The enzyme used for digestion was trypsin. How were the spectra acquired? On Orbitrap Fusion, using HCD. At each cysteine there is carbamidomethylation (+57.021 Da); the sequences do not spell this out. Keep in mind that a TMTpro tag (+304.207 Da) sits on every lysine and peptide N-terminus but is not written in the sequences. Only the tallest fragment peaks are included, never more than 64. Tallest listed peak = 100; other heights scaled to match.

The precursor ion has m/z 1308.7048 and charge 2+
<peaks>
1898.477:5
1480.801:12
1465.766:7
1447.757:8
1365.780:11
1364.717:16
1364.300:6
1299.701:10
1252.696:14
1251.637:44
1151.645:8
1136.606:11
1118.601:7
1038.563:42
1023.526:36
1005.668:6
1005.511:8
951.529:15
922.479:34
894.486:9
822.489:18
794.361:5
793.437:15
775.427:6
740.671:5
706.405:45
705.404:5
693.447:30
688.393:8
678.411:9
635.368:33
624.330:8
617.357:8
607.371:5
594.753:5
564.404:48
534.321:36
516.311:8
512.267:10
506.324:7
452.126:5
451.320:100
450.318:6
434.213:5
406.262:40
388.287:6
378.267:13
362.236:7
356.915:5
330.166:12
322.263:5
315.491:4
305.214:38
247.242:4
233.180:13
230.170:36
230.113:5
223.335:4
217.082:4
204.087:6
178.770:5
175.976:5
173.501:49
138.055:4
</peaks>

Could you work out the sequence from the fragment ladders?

The precursor sits at m/z 1308.7048 with charge 2+, so the neutral mass is 2615.395 Da.

With water plus a proton (19.018) as the starting point, the y ladder from the C-terminus reads:
y1 451.320: +432.302 = K(+304.21)
y2 564.404: +113.084 = L/I
y3 693.447: +129.043 = E
y4 822.489: +129.042 = E
y5 951.529: +129.040 = E
y6 1038.563: +87.034 = S
y7 1151.645: +113.082 = L/I
y8 1252.696: +101.051 = T
y9 1365.780: +113.084 = L/I
y10 1480.801: +115.021 = D
End of the y ladder to MH+: 1135.60 = a gap, left open

From a start of one proton (1.007), the b ions read from the N-terminal end:
b1 406.262: +405.255 = T with the terminal +304.21
b2 534.321: +128.059 = Q
b3 635.368: +101.047 = T
b4 706.405: +71.037 = A
b5 793.437: +87.032 = S
b6 922.479: +129.042 = E
b7 1023.526: +101.047 = T
b8 1136.606: +113.080 = L/I
b9 1251.637: +115.031 = D
b10 1364.717: +113.080 = L/I
b11 1465.766: +101.049 = T

We match the spectrum to TQTASETLDITISEEEIK, calculated mass 2615.404 Da. These steps cannot tell L from I.

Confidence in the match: 99%
Peak identities: 451.320 y1, 564.404 y2, 706.405 b4, 1251.637 b9, 1038.563 y6, 406.262 b1, 305.214 tag ion, 534.321 b2, 1023.526 b7, 922.479 b6, 635.368 b3, 693.447 y3, 822.489 y4, 1364.717 b10, 951.529 y5, 793.437 b5, 1252.696 y8, 378.267 a1, 330.166 internal TLD, 1480.801 y10, 1365.780 y9, 1136.606 b8, 1299.701 prec-H2O^2, 678.411 a4, 894.486 a6, 617.357 b3-H2O, 1151.645 y7, 516.311 b2-H2O, 688.393 b4-H2O, 1447.757 b11-H2O, 1005.511 b7-H2O, 1118.601 b8-H2O, 1465.766 b11, 506.324 a2, 775.427 b5-H2O, 230.113 internal QT, 607.371 a3, 217.082 internal SE